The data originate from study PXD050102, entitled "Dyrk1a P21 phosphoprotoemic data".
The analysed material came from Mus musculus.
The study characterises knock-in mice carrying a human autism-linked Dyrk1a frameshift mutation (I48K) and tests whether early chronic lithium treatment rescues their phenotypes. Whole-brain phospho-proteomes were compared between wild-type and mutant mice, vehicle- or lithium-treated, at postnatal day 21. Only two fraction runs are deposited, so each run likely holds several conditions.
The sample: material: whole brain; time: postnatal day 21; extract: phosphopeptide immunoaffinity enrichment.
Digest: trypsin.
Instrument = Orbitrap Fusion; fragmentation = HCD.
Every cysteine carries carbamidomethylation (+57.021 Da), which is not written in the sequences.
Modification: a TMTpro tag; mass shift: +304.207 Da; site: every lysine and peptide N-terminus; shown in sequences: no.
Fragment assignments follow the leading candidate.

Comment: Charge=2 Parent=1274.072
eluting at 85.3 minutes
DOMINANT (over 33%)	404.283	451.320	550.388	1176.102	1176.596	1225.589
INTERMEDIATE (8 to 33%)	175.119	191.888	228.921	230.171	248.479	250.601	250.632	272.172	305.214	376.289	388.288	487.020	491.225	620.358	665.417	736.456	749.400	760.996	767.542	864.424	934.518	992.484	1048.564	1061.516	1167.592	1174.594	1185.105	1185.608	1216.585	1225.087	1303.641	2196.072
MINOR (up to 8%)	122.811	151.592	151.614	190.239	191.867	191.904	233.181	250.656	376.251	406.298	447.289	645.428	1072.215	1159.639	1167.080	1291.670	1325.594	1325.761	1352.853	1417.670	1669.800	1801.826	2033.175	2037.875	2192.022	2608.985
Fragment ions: y1+ = 451.320 | y2+ = 550.388 | y3+ = 665.417 | y4+ = 736.456 | b1+ = 404.283 | b3+ = 620.358 | b4+ = 749.400 | b5+ = 864.424 | b6+ = 992.484 | y6-H3PO4+ = 934.518 | y7-H3PO4+ = 1048.564 | b7-H3PO4+ = 1061.516 | b8-H3PO4+ = 1174.594 | b9-H3PO4+ = 1303.641 | b10-H3PO4+ = 1417.670 | a1+ = 376.289 | precursor-H3PO4++ = 1225.087 | cleaved tag = 305.214 | precursor-H3PO4++ M+1 = 1225.589
Best candidate: VSEEDQS[Phospho]LENS[Phospho]EADVK
Estimated probability: 99%
PTMs: phosphorylation on S7 and phosphorylation on S11
Calculated monoisotopic mass: 2546.1323 Da
Bonds covered: 9 of 15
From protein: ATP-binding cassette sub-family A member 2 (Abca2, P41234)
Position in protein: 1321-1336
Neutral mass: 2546.129 Da
Stretches of unproven order: S2-E3, S7-E12